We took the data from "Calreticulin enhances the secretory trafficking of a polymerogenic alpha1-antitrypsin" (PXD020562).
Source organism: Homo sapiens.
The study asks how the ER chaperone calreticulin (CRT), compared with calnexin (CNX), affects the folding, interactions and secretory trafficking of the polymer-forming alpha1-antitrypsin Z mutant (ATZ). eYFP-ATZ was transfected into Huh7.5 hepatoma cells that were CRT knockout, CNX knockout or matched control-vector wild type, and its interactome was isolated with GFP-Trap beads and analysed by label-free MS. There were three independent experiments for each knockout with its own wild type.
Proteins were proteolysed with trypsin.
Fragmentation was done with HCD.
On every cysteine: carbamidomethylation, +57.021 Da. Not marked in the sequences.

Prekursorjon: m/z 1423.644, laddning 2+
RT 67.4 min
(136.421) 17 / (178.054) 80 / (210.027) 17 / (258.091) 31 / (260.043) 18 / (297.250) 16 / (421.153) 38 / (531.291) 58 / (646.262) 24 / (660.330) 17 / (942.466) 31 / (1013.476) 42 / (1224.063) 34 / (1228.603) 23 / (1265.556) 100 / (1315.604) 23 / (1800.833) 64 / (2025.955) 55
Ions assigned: y5 531.291; y6 +E 660.330; y9 +GPQ 942.466; y12 +GQT 1228.603; y13 +S 1315.604; y18 1800.833; y21 +PGA 2025.955; y21(2+) 1013.476; PC internal 258.091; PCY internal 421.153; PCYPGA internal 646.262
Possible sequences: {"VTEAPCYPGAPSTEASGQTGPQEPTSAR": "90%"}
Monoisotopic mass: 2845.2825 Da
Intensity explained: 59%
Bonds covered: 7 of 27
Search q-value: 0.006
Protein: Alpha-taxilin (TXLNA, P40222)
Protein positions: 518-545
Precursor neutral mass: 2845.273 Da